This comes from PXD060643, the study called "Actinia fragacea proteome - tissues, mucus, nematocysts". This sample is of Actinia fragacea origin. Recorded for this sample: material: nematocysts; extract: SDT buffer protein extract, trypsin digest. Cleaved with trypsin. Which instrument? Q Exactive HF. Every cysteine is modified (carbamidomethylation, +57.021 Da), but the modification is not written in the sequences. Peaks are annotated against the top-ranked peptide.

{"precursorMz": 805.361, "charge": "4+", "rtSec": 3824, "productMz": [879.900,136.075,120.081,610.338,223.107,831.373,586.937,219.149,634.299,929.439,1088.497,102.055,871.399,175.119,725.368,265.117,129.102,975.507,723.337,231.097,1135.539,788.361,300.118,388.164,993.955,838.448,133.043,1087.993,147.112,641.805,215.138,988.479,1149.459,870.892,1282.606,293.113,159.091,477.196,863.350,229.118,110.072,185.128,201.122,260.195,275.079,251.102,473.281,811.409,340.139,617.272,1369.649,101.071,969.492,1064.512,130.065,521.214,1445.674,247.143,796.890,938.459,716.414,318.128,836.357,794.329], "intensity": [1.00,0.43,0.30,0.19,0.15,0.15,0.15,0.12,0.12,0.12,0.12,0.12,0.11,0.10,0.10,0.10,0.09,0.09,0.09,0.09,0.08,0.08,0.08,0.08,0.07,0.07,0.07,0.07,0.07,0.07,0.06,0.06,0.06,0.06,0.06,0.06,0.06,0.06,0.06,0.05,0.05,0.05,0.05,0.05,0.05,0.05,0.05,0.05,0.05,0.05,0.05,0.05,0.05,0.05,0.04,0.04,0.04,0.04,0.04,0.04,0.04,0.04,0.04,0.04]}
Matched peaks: 175.119 y1 +R | 473.281 y4 +QGL | 610.338 y5 +H | 725.368 y6 +D | 838.448 y7 +L | 975.507 y8 +H | 1135.539 y9 +C | 1282.606 y10 +F | 641.805 y10(2+) | 1445.674 y11 +Y | 723.337 y11(2+) | 831.373 y13(2+) +SE | 879.900 y14(2+) +P | 586.937 y14(3+) | 929.439 y15(2+) +V | 993.955 y16(2+) +E | 1087.993 y18(2+) +ST | 247.143 b2 +FV | 521.214 b4 +CN | 634.299 b5 +I | 794.329 b6 +C | 870.892 y14-H2O(2+) | 617.272 b5-NH3 | 863.350 b7-H2O | 219.149 a2 | 201.122 internal EV-CO | 223.107 internal SY-CO | 229.118 internal EV | 231.097 internal TE | 251.102 internal SY | 265.117 internal EY-CO | 275.079 internal CN | 293.113 internal EY | 300.118 internal STE-H2O | 318.128 internal STE | 388.164 internal CNI | 477.196 internal PSEY | 101.071 imm(Q) | 102.055 imm(E) | 110.072 imm(H) | 120.081 imm(F) | 133.043 imm(C(cam)) | 136.075 imm(Y) | 871.399 y14-H2O(2+) M+1 | 1088.497 y18(2+) M+1
Putative peptide: FVCNICSYSTEVPSEYFCHLDHQGLR (very strong)
Chemical formula: C140H204N38O44S3 | Explained intensity: 83% | Cleavages seen: 18 of 25 | Protein: Protein transport protein Sec24C-like isoform X1 (LOC116297580, A0A6P8IAH2) | Protein positions: 549-574 | Observed mass: 3217.415 Da